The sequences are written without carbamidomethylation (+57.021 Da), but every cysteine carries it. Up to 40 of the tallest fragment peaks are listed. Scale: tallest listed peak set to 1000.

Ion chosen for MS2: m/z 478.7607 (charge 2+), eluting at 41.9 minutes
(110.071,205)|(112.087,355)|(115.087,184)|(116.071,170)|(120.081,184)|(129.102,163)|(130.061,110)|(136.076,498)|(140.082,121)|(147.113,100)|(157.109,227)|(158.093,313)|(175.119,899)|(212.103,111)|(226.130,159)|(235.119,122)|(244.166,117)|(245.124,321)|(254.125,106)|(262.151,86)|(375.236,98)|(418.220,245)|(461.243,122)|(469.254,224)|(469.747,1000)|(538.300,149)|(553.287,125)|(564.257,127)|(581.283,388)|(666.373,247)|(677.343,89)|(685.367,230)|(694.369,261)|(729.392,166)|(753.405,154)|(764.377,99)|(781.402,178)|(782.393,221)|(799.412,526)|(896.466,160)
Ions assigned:
parent-H2O²⁺ 469.747
y1 175.119
imm(R-NH3) 112.087
y1-NH3 158.093
y1-H2O 157.109
b7 782.393
y6 729.392
ID: INPNTLER
Estimated probability: 45%
Alternative assignments: RNPNGKNR picked at isotope +1 - 15%
Neutral mass: 955.507 Da

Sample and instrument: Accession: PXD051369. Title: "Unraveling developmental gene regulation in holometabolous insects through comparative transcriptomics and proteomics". Sample from Bombyx mori. The sample: material: whole animal; time: egg, freshly laid (white); stage: egg. The proteins were cleaved with trypsin. Acquisition details: instrument Orbitrap Exploris 480, fragmentation HCD.